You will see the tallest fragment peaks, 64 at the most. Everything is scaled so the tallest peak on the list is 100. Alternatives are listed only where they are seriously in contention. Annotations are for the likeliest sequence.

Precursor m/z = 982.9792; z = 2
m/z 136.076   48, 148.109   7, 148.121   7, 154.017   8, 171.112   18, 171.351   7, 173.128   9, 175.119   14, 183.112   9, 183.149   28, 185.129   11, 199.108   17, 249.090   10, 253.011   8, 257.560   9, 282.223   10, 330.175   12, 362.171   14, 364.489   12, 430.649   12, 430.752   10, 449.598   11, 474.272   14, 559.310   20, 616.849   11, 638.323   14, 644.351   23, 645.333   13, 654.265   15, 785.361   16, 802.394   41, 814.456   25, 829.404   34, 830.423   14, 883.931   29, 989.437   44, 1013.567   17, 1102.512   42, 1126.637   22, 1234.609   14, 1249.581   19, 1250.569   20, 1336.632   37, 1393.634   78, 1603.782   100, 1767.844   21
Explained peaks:
136.076	imm(Y)
171.112	a2
175.119	y1
199.108	b2
362.171	b3
474.272	y4
802.394	y14^2+
829.404	y7
883.931	y15^2+
989.437	y8
1102.512	y9
1249.581	y10
1336.632	y11
1393.634	y12
1603.782	y14
Putative IDs:
1) TPYPIGSFLC[Carbamidomethyl]PEEGLER (0.99)
Modifications: carbamidomethylation on C10
Formula: C88H133N21O28S
Intensity explained: 56%
Protein match: PHP domain protein (ANACAC_00847, B0MBC0)
Organism: Anaerostipes caccae
Residues whose order the peaks leave open: T1-P2, P4-I5, P11-E13, G14-E16

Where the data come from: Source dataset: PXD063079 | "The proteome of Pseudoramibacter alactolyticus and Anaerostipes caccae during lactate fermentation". Species listed for the study: Anaerostipes caccae and Pseudoramibacter alactolyticus. Conditions of this sample: material: cells; time: mid-exponential phase. Protease: trypsin. Precursors were fragmented using HCD; instrument: Q Exactive.